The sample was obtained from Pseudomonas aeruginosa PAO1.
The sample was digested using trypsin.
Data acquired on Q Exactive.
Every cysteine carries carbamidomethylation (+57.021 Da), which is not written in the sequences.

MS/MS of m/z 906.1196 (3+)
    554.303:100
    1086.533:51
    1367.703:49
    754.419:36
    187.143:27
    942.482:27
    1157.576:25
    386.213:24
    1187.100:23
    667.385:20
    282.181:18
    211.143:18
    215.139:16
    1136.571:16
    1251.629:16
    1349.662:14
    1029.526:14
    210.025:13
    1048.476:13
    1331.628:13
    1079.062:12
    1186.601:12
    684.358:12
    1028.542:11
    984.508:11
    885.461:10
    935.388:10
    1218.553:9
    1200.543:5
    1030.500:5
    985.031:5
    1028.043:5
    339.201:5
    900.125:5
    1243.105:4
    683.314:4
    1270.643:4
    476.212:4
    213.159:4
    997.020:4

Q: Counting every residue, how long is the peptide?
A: 28 residues in total.

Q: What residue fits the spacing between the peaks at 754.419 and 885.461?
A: For a gap of 131.042, the match is methionine (M), with residue mass 131.040.

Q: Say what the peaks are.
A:
386.213	y4
554.303	y6
667.385	y7
754.419	y8
885.461	y9
942.482	y10
1029.526	y11
1086.533	y12
1157.576	y13
1270.643	y14
1367.703	y15
684.358	y15++
476.212	b5
935.388	b9
1048.476	b10
997.020	y21-NH3++
1218.553	b12-H2O
1331.628	b13-H2O
900.125	precursor-H2O+++
187.143	internal TL-CO
211.143	internal LP
215.139	internal TL
282.181	internal PLA
339.201	internal PLAG

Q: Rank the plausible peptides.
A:
1. EAFAGACLDLSTLPLAGSGMSLPAPGGR - near certain

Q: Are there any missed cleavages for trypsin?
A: It has none.

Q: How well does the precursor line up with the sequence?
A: Theory gives m/z 906.1193; the error is then +0.3 ppm.